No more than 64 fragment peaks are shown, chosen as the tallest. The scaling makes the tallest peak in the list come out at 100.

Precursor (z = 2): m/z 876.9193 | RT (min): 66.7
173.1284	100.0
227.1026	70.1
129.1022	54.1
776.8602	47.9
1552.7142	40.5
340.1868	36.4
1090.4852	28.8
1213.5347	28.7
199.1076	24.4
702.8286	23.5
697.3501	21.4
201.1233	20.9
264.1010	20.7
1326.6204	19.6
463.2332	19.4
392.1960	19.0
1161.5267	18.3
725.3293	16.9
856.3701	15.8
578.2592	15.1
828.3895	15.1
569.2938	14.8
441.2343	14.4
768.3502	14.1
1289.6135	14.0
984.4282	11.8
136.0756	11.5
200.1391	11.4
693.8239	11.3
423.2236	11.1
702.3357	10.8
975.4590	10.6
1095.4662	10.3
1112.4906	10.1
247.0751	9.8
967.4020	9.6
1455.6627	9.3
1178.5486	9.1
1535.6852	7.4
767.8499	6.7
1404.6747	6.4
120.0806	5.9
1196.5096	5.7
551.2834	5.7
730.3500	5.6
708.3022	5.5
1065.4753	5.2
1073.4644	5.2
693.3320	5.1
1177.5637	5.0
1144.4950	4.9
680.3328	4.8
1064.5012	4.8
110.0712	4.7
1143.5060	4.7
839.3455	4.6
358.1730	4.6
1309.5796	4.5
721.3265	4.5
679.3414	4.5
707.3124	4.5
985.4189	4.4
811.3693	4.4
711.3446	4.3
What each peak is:
ion	m/z
F immonium	120.0806
a2	173.1284
internal-PE-CO	199.1076
internal-AK	200.1391
b2	201.1233
internal-PE	227.1026
y2-NH3	247.0751
y2	264.1010
internal-PEL	340.1868
internal-TQQ	358.1730
y3	392.1960
internal-PELT	441.2343
y4	463.2332
internal-PELTQ	569.2938
y5	578.2592
internal-PELTQQ	697.3501
y6-H2O	707.3124
y6-NH3	708.3022
y6	725.3293
y13-H2O^2+	767.8499
y13-NH3^2+	768.3502
y13^2+	776.8602
y7-NH3	839.3455
y7	856.3701
y8-NH3	967.4020
y8	984.4282
y9-NH3	1095.4662
y9	1112.4906
y10-NH3	1196.5096
y10	1213.5347
y11	1326.6204
y12	1455.6627
y13-NH3	1535.6852
y13	1552.7142
Top hit: TVPELTQQMFDAKNM
Estimated probability: 99%
Chemical formula: C75H121N19O25S2
Cleavages seen: 12 of 14
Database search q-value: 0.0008
Observed mass: 1751.824 Da
Residues the ladder does not order: T1-V2, N14-M15

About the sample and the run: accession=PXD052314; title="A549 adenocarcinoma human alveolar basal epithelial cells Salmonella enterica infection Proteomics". The study's record names Escherichia coli and Homo sapiens. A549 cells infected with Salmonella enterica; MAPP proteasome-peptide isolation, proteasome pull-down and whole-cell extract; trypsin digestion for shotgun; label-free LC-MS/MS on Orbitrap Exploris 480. Experimental condition: strain: A549; material: cells. There was no protease digestion in this experiment. Instrument and fragmentation method: Orbitrap Exploris 480, HCD.